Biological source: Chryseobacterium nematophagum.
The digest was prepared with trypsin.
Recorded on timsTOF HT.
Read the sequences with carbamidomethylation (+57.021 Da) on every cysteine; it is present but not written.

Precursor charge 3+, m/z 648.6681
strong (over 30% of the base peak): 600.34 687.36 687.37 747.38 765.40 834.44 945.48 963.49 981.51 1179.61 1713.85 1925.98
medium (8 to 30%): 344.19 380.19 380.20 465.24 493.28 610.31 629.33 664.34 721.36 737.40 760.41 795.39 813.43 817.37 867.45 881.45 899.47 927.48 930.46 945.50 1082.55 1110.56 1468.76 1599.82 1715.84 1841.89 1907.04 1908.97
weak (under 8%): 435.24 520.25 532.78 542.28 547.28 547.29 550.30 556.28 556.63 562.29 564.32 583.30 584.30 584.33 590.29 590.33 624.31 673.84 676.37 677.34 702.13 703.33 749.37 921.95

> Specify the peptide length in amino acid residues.
18 residues in total.

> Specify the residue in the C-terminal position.
Residue: lysine (K).

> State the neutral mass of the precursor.
That works out to 1942.982 Da: (m/z − 1.00728) × 3.

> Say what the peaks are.
600.34 = y5, 687.37 = y6 +S, 344.19 = y6++, 834.44 = y7 +F, 981.51 = y8 +F, 1082.55 = y9 +T, 1179.61 = y10 +P, 380.19 = b3 +ELH, 493.28 = b4 +L, 550.30 = b5 +G, 664.34 = b7 +GG, 765.40 = b8 +T, 963.49 = b10 +PT, 1110.56 = b11 +F, 721.36 = b14++ +FSP, 583.30 = y5-NH3, 532.78 = y9-H2O++, 899.47 = y17-NH3++, 747.38 = b8-H2O, 945.48 = b10-H2O, 737.40 = a8

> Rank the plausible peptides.
ELHLGGGTPTFFSPENLK
Match confidence: confident

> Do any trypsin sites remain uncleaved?
There are none.